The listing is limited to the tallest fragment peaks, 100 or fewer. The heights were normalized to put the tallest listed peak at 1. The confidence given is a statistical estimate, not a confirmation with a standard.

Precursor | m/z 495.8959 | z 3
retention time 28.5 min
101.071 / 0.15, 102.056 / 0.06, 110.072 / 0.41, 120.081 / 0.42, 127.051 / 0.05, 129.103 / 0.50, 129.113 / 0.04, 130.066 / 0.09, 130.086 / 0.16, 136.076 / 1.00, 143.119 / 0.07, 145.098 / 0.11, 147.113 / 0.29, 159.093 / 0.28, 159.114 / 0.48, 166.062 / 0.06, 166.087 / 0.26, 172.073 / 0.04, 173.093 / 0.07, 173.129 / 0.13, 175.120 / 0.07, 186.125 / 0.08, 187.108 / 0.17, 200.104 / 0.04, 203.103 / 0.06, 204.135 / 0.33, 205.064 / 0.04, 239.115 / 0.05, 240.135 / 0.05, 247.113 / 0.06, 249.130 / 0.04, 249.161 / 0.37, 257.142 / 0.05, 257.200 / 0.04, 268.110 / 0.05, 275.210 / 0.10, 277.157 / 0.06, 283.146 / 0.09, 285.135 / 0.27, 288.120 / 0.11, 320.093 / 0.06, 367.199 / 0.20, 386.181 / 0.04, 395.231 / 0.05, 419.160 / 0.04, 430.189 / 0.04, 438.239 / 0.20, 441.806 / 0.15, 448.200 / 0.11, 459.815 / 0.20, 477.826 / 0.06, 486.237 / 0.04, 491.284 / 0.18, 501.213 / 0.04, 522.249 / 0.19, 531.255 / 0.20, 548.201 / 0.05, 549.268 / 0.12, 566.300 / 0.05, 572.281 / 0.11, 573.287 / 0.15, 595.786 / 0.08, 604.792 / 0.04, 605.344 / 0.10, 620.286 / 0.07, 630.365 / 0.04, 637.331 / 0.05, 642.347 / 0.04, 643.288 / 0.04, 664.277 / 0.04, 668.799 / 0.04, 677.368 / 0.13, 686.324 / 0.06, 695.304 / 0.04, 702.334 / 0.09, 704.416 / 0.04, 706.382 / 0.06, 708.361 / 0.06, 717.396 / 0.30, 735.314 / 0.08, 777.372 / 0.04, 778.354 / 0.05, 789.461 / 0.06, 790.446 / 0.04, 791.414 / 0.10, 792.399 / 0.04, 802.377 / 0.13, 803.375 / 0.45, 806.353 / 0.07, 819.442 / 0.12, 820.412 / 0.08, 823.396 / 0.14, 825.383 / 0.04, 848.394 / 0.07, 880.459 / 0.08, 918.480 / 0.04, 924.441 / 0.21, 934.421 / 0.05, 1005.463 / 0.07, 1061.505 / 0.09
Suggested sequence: VM(ox)GDEFNWSEKK
How sure: firm
Modifications: oxidation on M2
Theoretical neutral mass: 1484.6606 Da
Mass error: +3.6 ppm
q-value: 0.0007
Protein: Glycerol-3-phosphate dehydrogenase, mitochondrial (GUT2, P32191)
Measured neutral mass: 1484.666 Da
Annotated peaks:
102.056 imm E
120.081 imm F
129.103 y1-H2O
130.086 y1-NH3
147.113 y1
159.093 imm W
240.135 b3-CH4SO
247.113 b2
257.200 y2-H2O
275.210 y2
419.160 b4
491.284 y4
548.201 b5
620.286 y10²⁺
677.368 y5
791.414 y6

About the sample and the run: Sample origin: Saccharomyces cerevisiae. Sample details: material: mitochondria; genotype: wild type; method: Orbitrap Exploris 480, DDA positive mode. The peptides come from proteins digested with trypsin. Fragmented by HCD.